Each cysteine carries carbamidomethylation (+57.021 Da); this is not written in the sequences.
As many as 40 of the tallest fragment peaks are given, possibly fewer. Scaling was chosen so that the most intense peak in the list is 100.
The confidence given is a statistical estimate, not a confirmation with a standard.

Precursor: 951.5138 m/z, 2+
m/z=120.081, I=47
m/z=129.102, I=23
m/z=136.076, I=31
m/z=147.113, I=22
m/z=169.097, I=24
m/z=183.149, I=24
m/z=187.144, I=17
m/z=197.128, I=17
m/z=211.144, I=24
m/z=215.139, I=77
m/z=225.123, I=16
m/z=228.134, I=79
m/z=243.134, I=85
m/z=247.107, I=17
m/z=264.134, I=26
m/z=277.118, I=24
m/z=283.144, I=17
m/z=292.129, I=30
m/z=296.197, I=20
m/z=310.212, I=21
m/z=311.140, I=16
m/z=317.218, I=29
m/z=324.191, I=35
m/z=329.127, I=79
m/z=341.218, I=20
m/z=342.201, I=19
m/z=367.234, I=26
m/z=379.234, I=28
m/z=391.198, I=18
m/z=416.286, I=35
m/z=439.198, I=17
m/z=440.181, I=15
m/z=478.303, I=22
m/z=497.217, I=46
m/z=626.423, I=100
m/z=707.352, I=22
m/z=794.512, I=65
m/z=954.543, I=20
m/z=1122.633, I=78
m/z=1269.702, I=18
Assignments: imm F (120.081), y1-H2O (129.102), imm Y (136.076), y1 (147.113), internal PA (169.097), internal PI-CO (183.149), internal PI (211.144), a2 (215.139), b2-H2O (225.123), internal VQ (228.134), b2 (243.134), internal QY-CO (264.134), internal YF-CO (283.144), internal QY (292.129), internal PIV (310.212), internal YF (311.140), y3 (317.218), b3-H2O (324.191), internal PAC (329.127), internal LVQ (341.218), b3 (342.201), internal PIVG (367.234), internal PAPI (379.234), internal VQY (391.198), y4 (416.286), internal QYF (439.198), internal PAPIV (478.303), internal PACPA (497.217), y6 (626.423), y8 (794.512), y9 (954.543), y11 (1122.633), y12 (1269.702)
Rank 1: ELVQYFPACPAPIVGIK
P(correct): 0.99
Modifications: only the fixed ones
Formula: C90H140N20O23S
Precursor mass error: +0.5 ppm
Explained intensity: 90%
Bond coverage: 10 of 16
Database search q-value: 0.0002
Protein: Phosphoribulokinase/uridine kinase family protein (TDE_2289, Q73KC9)
Organism: Treponema denticola
Measured neutral mass: 1901.013 Da

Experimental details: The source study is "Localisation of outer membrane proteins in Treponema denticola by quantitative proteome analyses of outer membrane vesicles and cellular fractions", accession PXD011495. Biological source: Treponema denticola ATCC 35405. Sample details: strain: ATCC 35405. The protease here was trypsin. The mass spectrometer was Q Exactive.